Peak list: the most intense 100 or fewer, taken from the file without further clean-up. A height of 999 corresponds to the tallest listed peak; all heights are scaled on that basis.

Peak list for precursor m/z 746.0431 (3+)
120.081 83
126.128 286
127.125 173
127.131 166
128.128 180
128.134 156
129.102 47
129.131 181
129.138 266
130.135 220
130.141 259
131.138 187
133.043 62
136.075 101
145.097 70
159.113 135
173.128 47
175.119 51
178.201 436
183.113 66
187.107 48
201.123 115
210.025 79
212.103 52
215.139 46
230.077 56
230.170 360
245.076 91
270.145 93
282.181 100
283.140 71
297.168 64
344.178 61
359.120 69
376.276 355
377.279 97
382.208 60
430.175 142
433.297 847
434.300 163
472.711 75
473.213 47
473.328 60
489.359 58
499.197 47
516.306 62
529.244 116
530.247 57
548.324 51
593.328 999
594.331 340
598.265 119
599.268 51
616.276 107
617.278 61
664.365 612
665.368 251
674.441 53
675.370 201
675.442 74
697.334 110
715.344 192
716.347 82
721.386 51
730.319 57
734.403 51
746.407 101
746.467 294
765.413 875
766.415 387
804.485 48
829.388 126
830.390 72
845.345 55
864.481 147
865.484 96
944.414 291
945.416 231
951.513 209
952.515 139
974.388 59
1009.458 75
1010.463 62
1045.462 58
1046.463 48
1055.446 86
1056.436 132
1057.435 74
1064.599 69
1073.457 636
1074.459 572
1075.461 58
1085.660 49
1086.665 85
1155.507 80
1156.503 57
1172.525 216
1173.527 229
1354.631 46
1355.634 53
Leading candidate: VPNAM(ox)SVNDEVLSVTAC(cam)GK(tmt)
Probability correct: 98%
PTMs: oxidation on M5, carbamidomethylation on C17 and a TMT 6/10/11-plex tag on K19 | Calculated monoisotopic mass: 2235.1078 Da | Explained intensity: 83% | Backbone bonds with an ion: 15 of 18 | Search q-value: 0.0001 | Source protein: Murinoglobulin-1 (Mug1, P28665) | Protein positions: 235-253 | Measured neutral mass: 2235.107 Da
Annotation: 126.128 tag reporter, 127.125 tag reporter, 127.131 tag reporter, 128.128 tag reporter, 128.134 tag reporter, 129.131 tag reporter, 129.138 tag reporter, 130.135 tag reporter, 130.141 tag reporter, 131.138 tag reporter, 133.043 Imm-C(cam), 159.113 int. SV-28, 173.128 int. LS-28, 183.113 int. LS-18, 187.107 int. SV, 201.123 int. LS, 212.103 int. PN, 230.077 int. ND, 230.170 whole tag, 245.076 int. DE, 283.140 int. PNA, 297.168 y3^2, 359.120 int. NDE, 376.276 y1, 377.279 y1+i, 382.208 b4, 430.175 int. PNAM(ox), 433.297 y2, 434.300 y2+i, 529.244 b5, 530.247 b5+i, 593.328 y3, 594.331 y3+i, 598.265 b6-18, 599.268 b6-18+i, 616.276 b6, 617.278 b6+i, 664.365 y4, 665.368 y4+i, 697.334 b7-18, 715.344 b7, 716.347 b7+i, 765.413 y5, 766.415 y5+i, 829.388 b8, 830.390 b8+i, 864.481 y6, 865.484 y6+i, 944.414 b9, 945.416 b9+i, 951.513 y7, 952.515 y7+i, 1009.458 b10-64, 1010.463 b10-64+i, 1045.462 a10, 1046.463 a10+i, 1055.446 b10-18, 1056.436 b10-17, 1057.435 b10-17+i, 1064.599 y8, 1073.457 b10, 1074.459 b10+i, 1075.461 b10+2i, 1155.507 b11-17, 1156.503 b11-17+i, 1172.525 b11, 1173.527 b11+i, 1354.631 b13-18, 1355.634 b13-18+i

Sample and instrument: Organism of origin: Mus musculus. Recorded for this sample: run type: fraction series; material: liver; genotype: Hlcs floxed; time: 24 h fasted; tmt mix: eGFP-injected control and iCre-injected Hlcs liver knockout; fraction: 18. The enzyme used for digestion was trypsin. MS/MS on Orbitrap Fusion Lumos, fragmentation by HCD.